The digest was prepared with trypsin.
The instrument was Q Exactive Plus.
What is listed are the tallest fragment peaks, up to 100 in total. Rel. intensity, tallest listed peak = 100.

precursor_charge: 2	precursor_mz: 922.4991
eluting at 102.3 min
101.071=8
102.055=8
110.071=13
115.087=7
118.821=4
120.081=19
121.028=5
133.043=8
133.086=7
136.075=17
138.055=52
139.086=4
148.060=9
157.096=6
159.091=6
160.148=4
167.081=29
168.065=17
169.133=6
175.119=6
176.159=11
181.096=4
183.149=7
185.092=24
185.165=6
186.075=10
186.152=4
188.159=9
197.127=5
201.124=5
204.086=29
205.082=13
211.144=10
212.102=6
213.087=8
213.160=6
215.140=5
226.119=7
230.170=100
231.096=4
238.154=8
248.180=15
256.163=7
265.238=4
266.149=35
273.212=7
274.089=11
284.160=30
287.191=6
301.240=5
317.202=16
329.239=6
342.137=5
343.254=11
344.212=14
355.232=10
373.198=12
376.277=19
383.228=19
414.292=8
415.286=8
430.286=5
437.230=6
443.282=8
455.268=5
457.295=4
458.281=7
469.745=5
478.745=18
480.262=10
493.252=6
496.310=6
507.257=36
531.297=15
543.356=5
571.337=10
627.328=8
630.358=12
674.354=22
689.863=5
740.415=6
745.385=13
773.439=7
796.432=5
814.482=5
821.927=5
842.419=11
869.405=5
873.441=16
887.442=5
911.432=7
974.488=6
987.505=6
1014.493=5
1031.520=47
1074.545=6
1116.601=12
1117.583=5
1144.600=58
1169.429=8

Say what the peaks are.
immonium Q (101.07), immonium E (102.06), y1 (148.06), y2 (205.08), cleaved tag (230.17), a1 (301.24), b1 (329.24), a2 (430.29), b2 (458.28), b4 (674.35), b5 (745.39), b6 (873.44), b7 (974.49), b8-NH3 (1014.49), b8 (1031.52), a9 (1116.60), b9 (1144.60)

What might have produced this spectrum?
(+229.16)-VETDAQTGLPSVVLGE, 0.99

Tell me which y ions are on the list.
y1 and y2.

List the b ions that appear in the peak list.
b1, b2, b4, b5, b6, b7, b8 and b9.